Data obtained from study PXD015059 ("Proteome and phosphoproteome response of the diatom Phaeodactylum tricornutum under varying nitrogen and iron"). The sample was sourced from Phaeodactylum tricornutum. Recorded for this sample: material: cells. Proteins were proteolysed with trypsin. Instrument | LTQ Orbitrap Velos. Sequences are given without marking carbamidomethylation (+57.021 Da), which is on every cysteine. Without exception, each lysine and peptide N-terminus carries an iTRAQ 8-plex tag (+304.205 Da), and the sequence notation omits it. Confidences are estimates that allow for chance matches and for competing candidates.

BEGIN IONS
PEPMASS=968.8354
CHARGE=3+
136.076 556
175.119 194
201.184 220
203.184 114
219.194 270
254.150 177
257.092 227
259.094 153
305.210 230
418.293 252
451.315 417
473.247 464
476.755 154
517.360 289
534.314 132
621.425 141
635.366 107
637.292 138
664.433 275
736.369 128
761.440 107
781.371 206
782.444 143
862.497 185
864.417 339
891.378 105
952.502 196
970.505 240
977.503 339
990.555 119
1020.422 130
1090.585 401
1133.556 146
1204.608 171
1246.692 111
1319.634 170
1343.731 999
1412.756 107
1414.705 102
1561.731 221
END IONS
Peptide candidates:
1. TQTFSTYADNQPGVLIQVFEGER (high)
Mods: only the fixed ones; Error: +8.1 ppm; Explained intensity: 56%; Cleavages seen: 15 of 22; Protein match: Protein heat shock protein Hsp70 (HSP70A, B7FQ84); Taxon: Phaeodactylum tricornutum; Measured neutral mass: 2903.484 Da; Order not shown by the fragments: T1-Q2, S5-T6, N10-Q11, G13-V14, F19-E22
Fragment assignments:
175.119 → y1
637.292 → y5
736.369 → y6
864.417 → y7
977.503 → y8
1090.585 → y9
1246.692 → y11
1343.731 → y12
534.314 → b2
635.366 → b3
782.444 → b4
970.505 → b6
1133.556 → b7
1204.608 → b8
1319.634 → b9
1561.731 → b11
952.502 → b6-H2O
254.150 → int. PGV
136.076 → imm(Y)
305.210 → cleaved tag